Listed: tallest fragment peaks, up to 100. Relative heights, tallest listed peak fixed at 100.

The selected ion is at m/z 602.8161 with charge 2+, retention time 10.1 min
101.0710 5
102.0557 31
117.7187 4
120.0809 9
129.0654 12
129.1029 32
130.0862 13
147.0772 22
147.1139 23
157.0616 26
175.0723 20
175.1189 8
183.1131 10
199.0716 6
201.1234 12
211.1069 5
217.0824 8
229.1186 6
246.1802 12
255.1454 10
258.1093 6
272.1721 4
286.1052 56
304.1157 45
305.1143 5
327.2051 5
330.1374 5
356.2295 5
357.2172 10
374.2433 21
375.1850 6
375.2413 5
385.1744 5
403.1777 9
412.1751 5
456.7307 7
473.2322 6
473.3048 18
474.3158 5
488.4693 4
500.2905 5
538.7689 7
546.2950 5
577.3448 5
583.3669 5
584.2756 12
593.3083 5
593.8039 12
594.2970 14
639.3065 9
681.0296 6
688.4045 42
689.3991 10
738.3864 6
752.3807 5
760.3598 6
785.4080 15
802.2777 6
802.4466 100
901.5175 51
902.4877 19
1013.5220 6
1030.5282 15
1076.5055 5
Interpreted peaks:
immonium Q 101.07
immonium E 102.06
y1-H2O 129.10
y1-NH3 130.09
a2 147.08
y1 147.11
b2-H2O 157.06
b2 175.07
int. SE-H2O 199.07
int. EV-CO 201.12
int. EV-H2O 211.11
int. SE 217.08
int. EV 229.12
y2 246.18
b3-H2O 286.11
b3 304.12
int. VQV 327.21
y3-H2O 356.23
y3-NH3 357.22
y3 374.24
b4-H2O 385.17
b4 403.18
y4 473.30
precursor-H2O 2+ 593.80
precursor-NH3 2+ 594.30
y6 688.40
y7-NH3 785.41
y7 802.45
y8 901.52
y9-NH3 1013.52
Assignment: SSEVNSQVQVK (prob. 99%)
Modified residues: none
Molecular formula: C49H85N15O20
Calculated mass: 1203.6095 Da
Error: +6.7 ppm
Explained intensity: 72%
Neutral mass: 1203.618 Da
Cleavage: one end was not made by the enzyme

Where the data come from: Origin (species): Desulfofundulus sp. TPOSR. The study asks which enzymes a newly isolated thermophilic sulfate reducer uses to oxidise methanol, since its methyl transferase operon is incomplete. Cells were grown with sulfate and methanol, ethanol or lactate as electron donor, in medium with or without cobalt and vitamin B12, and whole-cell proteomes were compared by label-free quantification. Sample details: strain: TPOSR (DSM 110707); genome: GCF_011393055.1; material: cells; time: mid-exponential phase. Cleaved with trypsin. How were the spectra acquired? On Orbitrap Exploris 480, using HCD.